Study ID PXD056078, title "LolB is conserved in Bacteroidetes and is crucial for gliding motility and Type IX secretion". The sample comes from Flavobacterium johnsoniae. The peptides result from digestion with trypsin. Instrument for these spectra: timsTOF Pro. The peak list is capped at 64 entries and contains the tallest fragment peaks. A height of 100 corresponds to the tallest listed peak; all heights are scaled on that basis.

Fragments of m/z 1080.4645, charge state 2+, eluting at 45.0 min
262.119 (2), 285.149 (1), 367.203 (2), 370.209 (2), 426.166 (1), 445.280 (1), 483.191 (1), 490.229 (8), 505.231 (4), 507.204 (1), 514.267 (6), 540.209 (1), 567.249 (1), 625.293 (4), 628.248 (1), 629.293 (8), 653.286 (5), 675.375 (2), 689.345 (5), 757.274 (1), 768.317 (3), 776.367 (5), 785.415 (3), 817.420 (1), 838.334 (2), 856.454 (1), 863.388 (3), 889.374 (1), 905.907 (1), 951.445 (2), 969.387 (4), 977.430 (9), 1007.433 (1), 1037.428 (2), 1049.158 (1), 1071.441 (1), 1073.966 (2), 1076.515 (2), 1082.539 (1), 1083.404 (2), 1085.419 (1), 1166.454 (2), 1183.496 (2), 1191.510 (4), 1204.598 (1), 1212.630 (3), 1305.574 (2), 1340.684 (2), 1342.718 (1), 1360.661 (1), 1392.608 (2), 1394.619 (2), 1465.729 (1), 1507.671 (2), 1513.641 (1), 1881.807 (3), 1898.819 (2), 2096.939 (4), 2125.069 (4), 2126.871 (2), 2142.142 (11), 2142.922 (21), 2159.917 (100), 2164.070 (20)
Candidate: FNIDYDSNDVNSFDFGYK
Posterior probability: 99%
Modifications: none; Molecular formula: C98H130N22O34; Error: +1.1 ppm; Matched intensity: 59%; Bonds covered: 13 of 17; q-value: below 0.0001; Protein match: TonB-dependent receptor, plug (Fjoh_1438, A5FJZ8); Protein positions: 500-517; Species: Flavobacterium johnsoniae; Neutral mass: 2158.914 Da
Ions assigned: 2159.917 (parent) | 977.430 (y8) | 490.229 (b4) | 629.293 (y5) | 514.267 (y4) | 653.286 (b5) | 776.367 (y6) | 1191.510 (y10) | 969.387 (b8) | 1881.807 (y16-NH3) | 768.317 (b6) | 863.388 (y7) | 1183.496 (b10) | 262.119 (b2) | 1392.608 (y12) | 1305.574 (y11) | 1076.515 (y9) | 367.203 (y3) | 838.334 (b7-NH3) | 1898.819 (y16) | 1166.454 (b10-NH3) | 1071.441 (parent-H2O(2+)) | 1513.641 (b13-H2O) | 483.191 (DFGY internal)